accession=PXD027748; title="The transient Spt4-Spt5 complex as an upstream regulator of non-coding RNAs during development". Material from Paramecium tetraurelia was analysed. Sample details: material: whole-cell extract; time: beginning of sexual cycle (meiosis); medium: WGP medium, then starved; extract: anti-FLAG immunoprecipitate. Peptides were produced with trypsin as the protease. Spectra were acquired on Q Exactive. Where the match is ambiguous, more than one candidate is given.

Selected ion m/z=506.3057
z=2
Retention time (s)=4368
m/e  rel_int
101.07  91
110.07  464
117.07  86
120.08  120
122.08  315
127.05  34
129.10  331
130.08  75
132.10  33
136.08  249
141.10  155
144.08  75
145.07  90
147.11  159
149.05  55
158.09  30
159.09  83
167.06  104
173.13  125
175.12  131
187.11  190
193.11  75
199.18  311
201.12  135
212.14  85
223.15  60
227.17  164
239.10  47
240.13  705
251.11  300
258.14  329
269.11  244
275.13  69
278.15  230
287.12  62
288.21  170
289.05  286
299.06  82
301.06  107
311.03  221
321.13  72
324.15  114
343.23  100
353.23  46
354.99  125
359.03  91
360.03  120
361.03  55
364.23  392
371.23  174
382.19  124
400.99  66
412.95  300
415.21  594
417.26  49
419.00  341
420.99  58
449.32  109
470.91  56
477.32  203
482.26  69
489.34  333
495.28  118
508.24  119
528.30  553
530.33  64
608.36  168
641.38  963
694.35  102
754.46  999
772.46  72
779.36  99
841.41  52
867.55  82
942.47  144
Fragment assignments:
  147.11 y1+ +K
  278.15 y2+ +M
  415.21 y3+ +H
  528.30 y4+ +L
  641.38 y5+ +I
  754.46 y6+ +I
  867.55 y7+ +I
  258.14 b3+ +GSI
  371.23 b4+ +I
  129.10 y1-H2O+
  127.05 b2-H2O+
  240.13 b3-H2O+
  117.07 a2+
  343.23 a4+
  364.23 internal-ILH
  382.19 internal-LHM
  477.32 internal-IILH
  495.28 internal-ILHM
  110.07 imm. H
Leading candidate: GSIIILHMK 99%
Formula: C46H82N12O11S; Monoisotopic mass: 1010.5947 Da; Intensity explained: 48%; Bond coverage: 7 of 8; Order not fixed by the main ion series: G1-S2